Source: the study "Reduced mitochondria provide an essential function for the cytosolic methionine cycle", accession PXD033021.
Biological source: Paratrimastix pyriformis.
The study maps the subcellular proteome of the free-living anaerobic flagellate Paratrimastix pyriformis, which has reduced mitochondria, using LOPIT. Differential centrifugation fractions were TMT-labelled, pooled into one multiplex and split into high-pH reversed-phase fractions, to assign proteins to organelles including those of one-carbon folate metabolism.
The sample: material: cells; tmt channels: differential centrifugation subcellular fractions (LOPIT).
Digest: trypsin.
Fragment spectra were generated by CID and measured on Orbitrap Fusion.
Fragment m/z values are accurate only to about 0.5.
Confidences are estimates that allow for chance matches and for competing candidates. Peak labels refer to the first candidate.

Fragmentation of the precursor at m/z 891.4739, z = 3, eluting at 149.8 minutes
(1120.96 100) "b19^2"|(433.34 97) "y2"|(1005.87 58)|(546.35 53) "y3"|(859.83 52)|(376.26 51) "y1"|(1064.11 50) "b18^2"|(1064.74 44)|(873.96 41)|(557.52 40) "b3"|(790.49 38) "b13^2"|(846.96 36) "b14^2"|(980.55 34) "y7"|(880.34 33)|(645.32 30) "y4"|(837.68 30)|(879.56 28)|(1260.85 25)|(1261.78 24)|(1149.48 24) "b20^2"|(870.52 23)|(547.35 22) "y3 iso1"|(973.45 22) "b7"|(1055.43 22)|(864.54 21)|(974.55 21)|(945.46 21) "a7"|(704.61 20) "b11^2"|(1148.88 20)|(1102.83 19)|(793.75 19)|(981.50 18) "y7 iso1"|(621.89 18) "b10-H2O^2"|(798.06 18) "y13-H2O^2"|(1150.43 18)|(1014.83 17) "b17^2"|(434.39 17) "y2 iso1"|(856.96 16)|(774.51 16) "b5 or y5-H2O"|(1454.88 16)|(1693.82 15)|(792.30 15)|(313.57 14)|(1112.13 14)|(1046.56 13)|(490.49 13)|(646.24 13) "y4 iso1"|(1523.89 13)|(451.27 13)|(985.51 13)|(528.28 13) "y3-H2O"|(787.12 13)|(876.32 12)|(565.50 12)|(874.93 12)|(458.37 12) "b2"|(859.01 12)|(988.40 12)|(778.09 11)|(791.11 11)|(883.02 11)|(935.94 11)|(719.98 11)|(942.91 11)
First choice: [TMT6plex]-DIVGC[Carbamidomethyl]QASSIFDGLSTM[Oxidation]VIGK[TMT6plex]
Confidence: near certain
Close rivals: none
Chemical formula: C110[13C]8H196N26[15N]2O37S2; Calculated monoisotopic mass: 2671.3967 Da; Explained intensity: 50%; Bonds covered: 10 of 20; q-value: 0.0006; Protein: Glyceraldehyde-3-phosphate dehydrogenase (GAPDH3, A0SNX1); Order taken from the database: D1-I2, G4-A7, S8-F11, D12-G13, S15-M17